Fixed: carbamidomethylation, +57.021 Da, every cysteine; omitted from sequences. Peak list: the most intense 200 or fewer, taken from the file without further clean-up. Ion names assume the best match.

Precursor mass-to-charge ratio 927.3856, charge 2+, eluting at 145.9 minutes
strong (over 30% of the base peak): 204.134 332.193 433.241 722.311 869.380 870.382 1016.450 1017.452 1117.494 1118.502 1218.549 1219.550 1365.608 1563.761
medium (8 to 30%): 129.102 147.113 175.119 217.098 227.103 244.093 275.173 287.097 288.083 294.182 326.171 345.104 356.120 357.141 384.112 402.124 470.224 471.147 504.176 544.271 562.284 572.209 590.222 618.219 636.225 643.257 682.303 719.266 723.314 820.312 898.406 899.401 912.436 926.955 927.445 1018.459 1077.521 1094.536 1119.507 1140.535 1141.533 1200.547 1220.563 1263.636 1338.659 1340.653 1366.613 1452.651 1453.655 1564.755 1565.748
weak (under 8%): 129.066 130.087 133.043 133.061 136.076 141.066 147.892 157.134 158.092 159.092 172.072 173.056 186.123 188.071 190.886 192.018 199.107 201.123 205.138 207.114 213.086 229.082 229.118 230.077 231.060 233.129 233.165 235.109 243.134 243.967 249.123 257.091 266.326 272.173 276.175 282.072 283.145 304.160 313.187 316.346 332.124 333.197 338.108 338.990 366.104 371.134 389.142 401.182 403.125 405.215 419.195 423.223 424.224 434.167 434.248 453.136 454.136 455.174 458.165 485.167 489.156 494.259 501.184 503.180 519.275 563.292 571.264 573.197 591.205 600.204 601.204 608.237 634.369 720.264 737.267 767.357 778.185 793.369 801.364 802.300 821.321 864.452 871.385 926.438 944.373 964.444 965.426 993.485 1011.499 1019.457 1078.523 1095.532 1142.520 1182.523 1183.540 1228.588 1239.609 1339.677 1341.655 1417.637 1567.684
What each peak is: y1 +K at 147.113; y2 +G at 204.134; y3 +A at 275.173; y4 +G at 332.193; y5 +T at 433.241; y6 +E at 562.284; y7 +C at 722.311; y8 +F at 869.380; y9 +F at 1016.450; y10 +T at 1117.494; y11 +T at 1218.549; y12 +F at 1365.608; y13 +S at 1452.651; y14 +D at 1567.684; b3 +GGG at 172.072; b4 +D at 287.097; b5 +D at 402.124; b6 +S at 489.156; b7 +F at 636.225; b8 +T at 737.267; y1-H2O at 129.102; y1-NH3 at 130.087; y2-H2O at 186.123; y6-H2O at 544.271; y11-H2O at 1200.547; b5-H2O at 384.112; b6-H2O at 471.147; b7-H2O at 618.219; b8-H2O at 719.266; b9-H2O at 820.312; int(GA) at 129.066; int(GD) at 173.056; int(SF-CO) at 207.114; int(SF-H2O) at 217.098; int(GGD) at 230.077; int(DD) at 231.060; int(SF) at 235.109; int(FT) at 249.123; int(GDD) at 288.083; int(GGDD) at 345.104; int(FFC) at 455.174; immonium C(cam) at 133.043; y2+i at 205.138; y3+i at 276.175; y4+i at 333.197; b5+i at 403.125; y5+i at 434.248; y6+i at 563.292; b8-H2O+i at 720.264; y7+i at 723.314; b9-H2O+i at 821.321; y8+i at 870.382; y8+2i at 871.385; y9+i at 1017.452; y9+2i at 1018.459; y9+3i at 1019.457; y10+i at 1118.502; y10+2i at 1119.507; y11+i at 1219.550; y11+2i at 1220.563; y12+i at 1366.613; y13+i at 1453.655
First choice: GGGDDSFTTFFCETGAGK
Reliability: very high
Modified residues: only the fixed ones; Elemental formula: C79H112N20O30S; Mass error: -0.4 ppm; Explained intensity: 62%; Bond coverage: 15 of 17; Species: Homo sapiens; Measured neutral mass: 1852.757 Da; Order not shown by the fragments: none

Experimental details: The analysed material came from Homo sapiens. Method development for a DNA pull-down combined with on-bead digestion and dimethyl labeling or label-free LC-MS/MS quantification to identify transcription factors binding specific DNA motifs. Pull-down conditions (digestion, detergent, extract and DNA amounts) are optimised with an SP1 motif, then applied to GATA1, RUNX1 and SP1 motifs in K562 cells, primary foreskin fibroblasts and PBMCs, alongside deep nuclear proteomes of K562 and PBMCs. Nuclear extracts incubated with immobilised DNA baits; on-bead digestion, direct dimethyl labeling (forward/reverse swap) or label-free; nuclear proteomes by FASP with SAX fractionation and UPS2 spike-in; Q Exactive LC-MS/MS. Sample details: material: peripheral blood mononuclear cell nuclear extract; treatment: none (nuclear proteome); extract: nuclear extract, FASP digest; method: label-free, SAX fractionation; fraction: SAX pH 3. The data were collected using HCD fragmentation.